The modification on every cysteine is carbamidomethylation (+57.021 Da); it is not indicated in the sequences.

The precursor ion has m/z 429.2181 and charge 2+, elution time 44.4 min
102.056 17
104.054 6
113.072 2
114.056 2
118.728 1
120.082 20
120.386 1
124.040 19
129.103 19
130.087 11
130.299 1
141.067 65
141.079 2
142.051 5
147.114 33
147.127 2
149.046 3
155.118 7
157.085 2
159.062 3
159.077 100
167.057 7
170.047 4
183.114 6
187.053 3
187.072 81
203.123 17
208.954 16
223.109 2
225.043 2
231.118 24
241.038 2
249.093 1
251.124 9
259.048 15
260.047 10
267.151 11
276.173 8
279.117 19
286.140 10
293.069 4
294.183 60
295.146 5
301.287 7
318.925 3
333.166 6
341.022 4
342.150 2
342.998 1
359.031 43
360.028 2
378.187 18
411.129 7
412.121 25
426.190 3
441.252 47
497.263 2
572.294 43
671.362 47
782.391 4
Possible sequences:
1. GEVMFFK 0.99
Modifications: none | Elemental formula: C41H60N8O10S | Precursor mass error: +7.4 ppm | Intensity explained: 68% | Bonds covered: 5 of 6 | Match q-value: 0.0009 | Protein match: Interstitial collagenase (MMP1, P03956) | Position in protein: 292-298 | Organism: Homo sapiens | Measured neutral mass: 856.422 Da | Residues the ladder does not order: G1-E2
Peak identities: imm E (102.056); imm M (104.054); imm F (120.082); y1-H2O (129.103); y1-NH3 (130.087); y1 (147.114); a2 (159.077); b2 (187.072); internal VM-CO (203.123); internal VM (231.118); internal MF-CO (251.124); internal FF-CO (267.151); y2-H2O (276.173); internal MF (279.117); b3 (286.140); y2 (294.183); internal FF (295.146); internal VMF (378.187); internal MFF (426.190); y3 (441.252); y4 (572.294); y5 (671.362); y6-H2O (782.391)

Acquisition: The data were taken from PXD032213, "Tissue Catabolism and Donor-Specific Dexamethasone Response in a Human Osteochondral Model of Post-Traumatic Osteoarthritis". The material is from Homo sapiens. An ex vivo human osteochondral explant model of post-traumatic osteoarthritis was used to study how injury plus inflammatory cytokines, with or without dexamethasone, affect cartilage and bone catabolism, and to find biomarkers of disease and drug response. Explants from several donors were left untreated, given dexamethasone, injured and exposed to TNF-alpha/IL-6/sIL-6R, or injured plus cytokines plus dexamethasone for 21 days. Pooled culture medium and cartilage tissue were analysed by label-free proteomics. Experimental condition: material: explant culture medium; clinical group: normal (Collins grade 0-1); treatment: mechanical injury + TNF-alpha/IL-6/sIL-6R; dose: 60% strain impact; 25 ng/mL TNF-alpha + 50 ng/mL IL-6 + 250 ng/mL sIL-6R; time: pooled medium days 3-21; medium: low-glucose phenol red-free DMEM. Proteolysis: trypsin. The instrument in this experiment was Q Exactive HF-X; ions were fragmented by HCD.